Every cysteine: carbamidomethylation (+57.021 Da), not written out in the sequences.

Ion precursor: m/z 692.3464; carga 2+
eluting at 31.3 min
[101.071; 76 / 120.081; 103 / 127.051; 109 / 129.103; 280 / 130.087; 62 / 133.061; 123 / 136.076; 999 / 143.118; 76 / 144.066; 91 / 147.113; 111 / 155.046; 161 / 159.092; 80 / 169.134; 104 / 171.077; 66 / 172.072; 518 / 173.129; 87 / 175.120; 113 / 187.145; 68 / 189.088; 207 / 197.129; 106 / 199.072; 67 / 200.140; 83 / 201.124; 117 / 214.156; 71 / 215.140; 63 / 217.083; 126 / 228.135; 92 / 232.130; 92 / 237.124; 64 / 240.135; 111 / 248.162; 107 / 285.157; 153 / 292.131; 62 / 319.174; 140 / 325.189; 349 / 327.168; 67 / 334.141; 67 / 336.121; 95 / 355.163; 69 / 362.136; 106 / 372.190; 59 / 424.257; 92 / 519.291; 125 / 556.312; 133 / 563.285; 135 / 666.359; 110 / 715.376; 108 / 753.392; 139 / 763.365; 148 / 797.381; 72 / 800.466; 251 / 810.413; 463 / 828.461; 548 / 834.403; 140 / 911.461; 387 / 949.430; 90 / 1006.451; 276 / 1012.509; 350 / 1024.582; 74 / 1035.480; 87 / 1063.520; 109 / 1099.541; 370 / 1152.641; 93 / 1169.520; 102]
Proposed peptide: GNLSTTGSFSISGR [high, 99%]
Modified residues: none; Chemical formula: C57H94N18O22; Precursor error: -0.5 ppm; Intensity explained: 33%; Bonds covered: 10 of 13; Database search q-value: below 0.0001; Neutral mass: 1382.678 Da
Assigned peaks:
m/z 172.072: b2
m/z 810.413: y8
m/z 911.461: y9
m/z 1099.541: y11
m/z 1012.509: y10
m/z 155.046: b2-NH3
m/z 285.157: b3
m/z 319.174: y3
m/z 753.392: y7
m/z 519.291: y5
m/z 175.120: y1
m/z 666.359: y6
m/z 120.081: imm. F
m/z 355.163: b4-NH3
m/z 292.131: int(GSF)
m/z 372.190: b4

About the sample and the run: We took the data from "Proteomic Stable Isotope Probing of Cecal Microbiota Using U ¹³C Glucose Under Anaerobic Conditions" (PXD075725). The sample: organism: mouse cecal microbiota; treatment: 100% U-13C glucose labelling; medium: deoxygenated M9 medium with 0.3 g/L sodium thioglycolate; setting: anaerobic incubation. Cleaved with trypsin. Instrument: Orbitrap Fusion Lumos (fragmentation by HCD).